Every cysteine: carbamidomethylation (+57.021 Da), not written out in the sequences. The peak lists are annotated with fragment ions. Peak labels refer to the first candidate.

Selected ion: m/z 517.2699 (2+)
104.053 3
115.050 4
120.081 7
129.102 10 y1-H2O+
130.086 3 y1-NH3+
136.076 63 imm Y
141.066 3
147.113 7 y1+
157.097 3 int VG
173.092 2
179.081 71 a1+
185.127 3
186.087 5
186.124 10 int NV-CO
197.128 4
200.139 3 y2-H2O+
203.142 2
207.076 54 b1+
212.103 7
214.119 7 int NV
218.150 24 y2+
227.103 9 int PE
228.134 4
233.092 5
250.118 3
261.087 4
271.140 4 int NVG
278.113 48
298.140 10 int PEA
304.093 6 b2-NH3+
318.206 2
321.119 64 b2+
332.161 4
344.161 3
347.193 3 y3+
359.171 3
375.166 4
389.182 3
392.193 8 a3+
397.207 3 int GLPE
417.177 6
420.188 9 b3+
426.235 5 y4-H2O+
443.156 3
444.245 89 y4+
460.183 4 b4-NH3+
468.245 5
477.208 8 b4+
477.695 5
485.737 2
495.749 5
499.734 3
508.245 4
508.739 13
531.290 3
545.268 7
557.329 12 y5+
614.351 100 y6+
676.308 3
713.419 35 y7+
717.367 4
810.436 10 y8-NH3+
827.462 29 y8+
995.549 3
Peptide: [+43.0058]-YNVGLPEAK (confidence 99%)
Calculated mass: 1032.5240 Da
Mass error: +1.2 ppm
Backbone bonds with an ion: 8 of 8
Protein: Integrin alpha-2 (ITGA2, P17301)
Protein positions: 30-38
Precursor neutral mass: 1032.525 Da

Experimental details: The sample originates from Homo sapiens. Recorded for this sample: material: cells; strain: 143B.TK- and its rho0 derivative (mixed); method: SILAC labelling, Q Exactive; silac mix: rho0 cells versus parental 143B.TK- cells. Peptide fragmentation: HCD.